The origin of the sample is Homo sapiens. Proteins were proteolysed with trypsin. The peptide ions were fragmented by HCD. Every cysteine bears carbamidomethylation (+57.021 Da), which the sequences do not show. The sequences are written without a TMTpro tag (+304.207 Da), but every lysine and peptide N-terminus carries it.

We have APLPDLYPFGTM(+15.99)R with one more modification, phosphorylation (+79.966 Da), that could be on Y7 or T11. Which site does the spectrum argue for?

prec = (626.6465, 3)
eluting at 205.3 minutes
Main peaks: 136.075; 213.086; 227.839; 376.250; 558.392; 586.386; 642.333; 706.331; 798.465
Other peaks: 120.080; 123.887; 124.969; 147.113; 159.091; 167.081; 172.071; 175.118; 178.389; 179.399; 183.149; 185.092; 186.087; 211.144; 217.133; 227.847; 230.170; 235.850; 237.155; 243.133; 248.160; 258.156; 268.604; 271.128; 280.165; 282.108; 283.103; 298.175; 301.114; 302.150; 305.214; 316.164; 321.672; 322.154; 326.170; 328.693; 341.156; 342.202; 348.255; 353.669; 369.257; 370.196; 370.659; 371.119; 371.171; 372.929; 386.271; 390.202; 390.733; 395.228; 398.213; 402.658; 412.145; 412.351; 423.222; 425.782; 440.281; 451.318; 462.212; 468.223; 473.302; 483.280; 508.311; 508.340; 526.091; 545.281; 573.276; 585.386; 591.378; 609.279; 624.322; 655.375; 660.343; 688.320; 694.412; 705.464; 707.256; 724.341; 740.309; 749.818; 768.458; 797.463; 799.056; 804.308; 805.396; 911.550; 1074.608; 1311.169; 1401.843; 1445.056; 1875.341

T11, not Y7, is consistent with y6^2+ at 402.658, y6 at 804.308 and b7 at 1074.608. T11 carries the modification: APLPDLYPFGT(+79.97)M(+15.99)R.

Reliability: 99%
Labelled peaks:
| m/z | ion |
|---|---|
| 586.386 | b3 |
| 376.250 | b1 |
| 798.465 | b5 |
| 136.075 | imm(Y) |
| 213.086 | internal-PD |
| 706.331 | y6-98 |
| 558.392 | a3 |
| 804.308 | y6 |
| 911.550 | b6 |
| 353.669 | y6-98^2+ |
| 740.309 | y6-64 |
| 120.080 | imm(F) |
| 185.092 | internal-PD-28 |
| 609.279 | y5-98 |
| 462.212 | y4-98 |
| 348.255 | a1 |
| 175.118 | y1 |
| 326.170 | internal-LPD |
| 473.302 | b2 |
| 305.214 | whole tag |
| 402.658 | y6^2+ |
| 258.156 | y2-64 |
| 322.154 | y2 |
| 183.149 | internal-PL-28 |
| 423.222 | internal-PLPD |
| 1074.608 | b7 |
| 211.144 | internal-PL |
| 707.256 | y5 |
| 370.659 | y6-64^2+ |
| 302.150 | internal-PFG |